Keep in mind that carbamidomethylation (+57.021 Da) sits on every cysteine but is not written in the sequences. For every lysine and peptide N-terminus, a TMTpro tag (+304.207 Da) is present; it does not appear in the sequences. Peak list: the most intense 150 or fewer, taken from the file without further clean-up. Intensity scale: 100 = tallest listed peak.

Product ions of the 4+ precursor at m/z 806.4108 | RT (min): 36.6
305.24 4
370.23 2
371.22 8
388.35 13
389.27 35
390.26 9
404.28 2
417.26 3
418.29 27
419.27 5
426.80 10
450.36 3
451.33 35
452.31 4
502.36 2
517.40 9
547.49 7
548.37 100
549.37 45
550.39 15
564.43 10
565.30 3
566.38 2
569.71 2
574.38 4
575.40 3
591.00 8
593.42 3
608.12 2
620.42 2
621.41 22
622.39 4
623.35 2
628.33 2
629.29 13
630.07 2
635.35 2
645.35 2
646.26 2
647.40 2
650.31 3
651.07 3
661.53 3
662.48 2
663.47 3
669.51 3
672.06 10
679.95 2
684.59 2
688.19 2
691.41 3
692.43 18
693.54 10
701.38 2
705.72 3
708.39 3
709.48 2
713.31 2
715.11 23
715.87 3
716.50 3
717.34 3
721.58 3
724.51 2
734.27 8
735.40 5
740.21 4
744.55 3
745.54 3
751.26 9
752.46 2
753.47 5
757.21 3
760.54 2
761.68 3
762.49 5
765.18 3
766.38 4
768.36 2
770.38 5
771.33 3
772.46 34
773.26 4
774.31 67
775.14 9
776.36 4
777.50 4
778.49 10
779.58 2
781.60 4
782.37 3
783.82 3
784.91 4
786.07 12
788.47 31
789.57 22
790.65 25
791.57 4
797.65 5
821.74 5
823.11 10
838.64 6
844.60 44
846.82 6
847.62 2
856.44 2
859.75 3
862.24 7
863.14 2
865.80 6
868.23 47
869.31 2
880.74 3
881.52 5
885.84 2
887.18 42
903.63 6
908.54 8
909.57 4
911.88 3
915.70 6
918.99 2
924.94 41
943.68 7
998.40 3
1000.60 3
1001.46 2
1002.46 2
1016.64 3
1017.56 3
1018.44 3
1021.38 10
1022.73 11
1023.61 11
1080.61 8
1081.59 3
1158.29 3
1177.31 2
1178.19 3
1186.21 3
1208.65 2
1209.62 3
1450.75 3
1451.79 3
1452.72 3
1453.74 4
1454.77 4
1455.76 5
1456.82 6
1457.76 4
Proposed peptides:
* KDQGGYTM[+15.9949]HQDQEGDTDAGLK - 99%
Modifications: oxidation on M8; Formula: C117[13C]21H219N31[15N]6O48S; Precursor mass error: +1.9 ppm; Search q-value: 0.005; Protein match: Microtubule-associated protein tau (MAPT, P10636); Taxon: Homo sapiens; Measured neutral mass: 3221.614 Da
Peak annotations: 451.33 is y1+, 564.43 is y2+, 621.41 is y3+, 692.43 is y4+, 908.54 is y6+, 1080.61 is y8+, 1209.62 is y9+, 426.80 is b2++, 672.06 is b12+++, 715.11 is b13+++, 734.27 is b14+++, 772.46 is b15+++, 844.60 is b17+++, 868.23 is b18+++, 887.18 is b19+++, 924.94 is b20+++, 629.29 is b6++ or b11+++, 790.65 is y12++ or y5-NH3+, 452.31 is y1+ M+1, 565.30 is y2+ M+1, 622.39 is y3+ M+1, 693.54 is y4+ M+1, 909.57 is y6+ M+1, 1081.59 is y8+ M+1

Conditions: The biological source of the sample is Homo sapiens. Sample details: material: retina (macular punch inferior to fovea); mixed in multiplex: post-mortem interval 12 h and 18 h, 7 donors; fraction: high pH fraction 26% acetonitrile. Digestion: trypsin. Peptides were fragmented with CID and the spectra were recorded on Orbitrap Eclipse. Fragment tolerance: 0.5 m/z.